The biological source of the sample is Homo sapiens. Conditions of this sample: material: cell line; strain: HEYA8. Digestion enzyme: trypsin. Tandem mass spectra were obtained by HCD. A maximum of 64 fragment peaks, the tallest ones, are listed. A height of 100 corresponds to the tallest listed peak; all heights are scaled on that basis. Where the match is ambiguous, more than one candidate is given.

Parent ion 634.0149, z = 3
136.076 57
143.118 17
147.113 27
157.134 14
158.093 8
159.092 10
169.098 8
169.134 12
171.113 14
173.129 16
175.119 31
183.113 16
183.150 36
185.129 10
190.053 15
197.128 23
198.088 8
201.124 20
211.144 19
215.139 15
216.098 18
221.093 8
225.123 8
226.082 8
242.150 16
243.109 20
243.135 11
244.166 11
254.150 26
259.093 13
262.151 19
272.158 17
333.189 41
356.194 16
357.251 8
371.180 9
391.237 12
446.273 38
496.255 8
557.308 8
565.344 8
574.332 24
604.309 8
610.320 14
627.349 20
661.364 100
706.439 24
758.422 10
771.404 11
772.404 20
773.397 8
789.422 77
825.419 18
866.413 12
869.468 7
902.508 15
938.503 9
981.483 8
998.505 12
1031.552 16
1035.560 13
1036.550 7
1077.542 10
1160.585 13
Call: ISAINQLEEIQSQLASR [probable, 90%]
Elemental formula: C80H138N24O29
Calculated monoisotopic mass: 1899.0062 Da
Precursor mass error: +8.8 ppm
Protein's organism: Homo sapiens
Order not fixed by the main ion series: I1-S2, I4-Q6
Peak assignments: 157.134 is internal AI-CO; 158.093 is y1-NH3; 173.129 is a2; 175.119 is y1; 183.113 is b2-H2O; 185.129 is internal AI; 198.088 is internal QS-H2O; 201.124 is b2; 215.139 is internal LE-CO; 216.098 is internal QS; 225.123 is internal LE-H2O; 242.150 is internal QL; 243.109 is internal NQ; 243.135 is internal LE; 244.166 is a3; 254.150 is b3-H2O; 259.093 is internal EE; 262.151 is y2; 272.158 is b3; 333.189 is y3; 356.194 is internal INQ; 446.273 is y4; 557.308 is y5-NH3; 574.332 is y5; 610.320 is b6-NH3; 627.349 is b6; 661.364 is y6; 789.422 is y7; 869.468 is b8; 902.508 is y8; 981.483 is b9-NH3; 1031.552 is y9; 1160.585 is y10